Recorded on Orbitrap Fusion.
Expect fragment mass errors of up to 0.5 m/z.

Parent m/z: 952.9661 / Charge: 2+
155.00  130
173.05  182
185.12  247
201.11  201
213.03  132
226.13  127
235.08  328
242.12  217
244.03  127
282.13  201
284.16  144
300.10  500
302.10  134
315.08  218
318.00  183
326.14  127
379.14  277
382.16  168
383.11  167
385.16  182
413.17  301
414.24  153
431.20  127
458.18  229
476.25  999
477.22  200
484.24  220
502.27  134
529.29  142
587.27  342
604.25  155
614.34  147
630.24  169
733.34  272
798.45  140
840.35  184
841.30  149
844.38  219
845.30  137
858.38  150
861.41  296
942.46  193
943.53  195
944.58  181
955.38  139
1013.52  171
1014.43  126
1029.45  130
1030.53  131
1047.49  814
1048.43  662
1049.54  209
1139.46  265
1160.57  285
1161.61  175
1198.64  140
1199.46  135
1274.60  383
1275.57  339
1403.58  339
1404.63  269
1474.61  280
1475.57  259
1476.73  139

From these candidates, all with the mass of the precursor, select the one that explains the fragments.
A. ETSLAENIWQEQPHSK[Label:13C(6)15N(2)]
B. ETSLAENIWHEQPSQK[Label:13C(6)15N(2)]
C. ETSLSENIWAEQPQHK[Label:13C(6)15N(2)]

Answer: A

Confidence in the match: 0.99
Annotation:
  476.25 y4
  1047.49 y8
  1048.43 y8+i
  300.10 b3-H2O
  1274.60 y10
  587.27 y5-NH3
  1275.57 y10+i
  1403.58 y11
  413.17 b4-H2O
  861.41 y7
  1160.57 y9
  1474.61 y12
  379.14 y3
  733.34 y6
  1404.63 y11+i
  1475.57 y12+i
  484.24 b5-H2O
  844.38 y7-NH3
  242.12 y2
  477.22 y4+i
  840.35 b8-H2O
  318.00 b3
  1161.61 y9+i
  604.25 y5
  858.38 b8
  845.30 y7-NH3+i
  502.27 b5
  213.03 b2-H2O
  1029.45 y8-H2O
  155.00 y1
  431.20 b4